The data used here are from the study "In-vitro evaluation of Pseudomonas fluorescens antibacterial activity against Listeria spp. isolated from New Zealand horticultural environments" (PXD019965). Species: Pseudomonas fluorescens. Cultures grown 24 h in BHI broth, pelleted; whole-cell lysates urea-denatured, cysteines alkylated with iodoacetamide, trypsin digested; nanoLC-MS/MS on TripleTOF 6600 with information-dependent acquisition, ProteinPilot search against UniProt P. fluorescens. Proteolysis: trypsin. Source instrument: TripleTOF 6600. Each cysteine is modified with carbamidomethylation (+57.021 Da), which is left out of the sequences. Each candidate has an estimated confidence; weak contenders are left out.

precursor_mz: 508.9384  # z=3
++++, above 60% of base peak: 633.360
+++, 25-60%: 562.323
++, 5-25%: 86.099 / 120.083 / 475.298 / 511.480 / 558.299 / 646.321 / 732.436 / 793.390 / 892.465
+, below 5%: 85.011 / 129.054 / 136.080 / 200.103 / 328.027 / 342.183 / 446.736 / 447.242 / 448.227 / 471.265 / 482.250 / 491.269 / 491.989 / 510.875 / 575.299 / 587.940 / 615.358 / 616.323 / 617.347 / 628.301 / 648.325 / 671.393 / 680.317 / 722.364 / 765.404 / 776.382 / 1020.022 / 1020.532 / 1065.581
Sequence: AQFLADFVASTQVK, 90%
Formula: C70H109N17O21
Precursor mass error: -3.3 ppm
Matched intensity: 66%
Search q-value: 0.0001
Neutral mass: 1523.793 Da
Labelled peaks: {"562.323": "y5", "633.360": "y6 +A", "732.436": "y7 +V", "200.103": "b2 +AQ", "646.321": "b6", "793.390": "b7 +F", "892.465": "b8 +V", "615.358": "y6-H2O", "616.323": "y6-NH3", "86.099": "imm L/I", "120.083": "imm F"}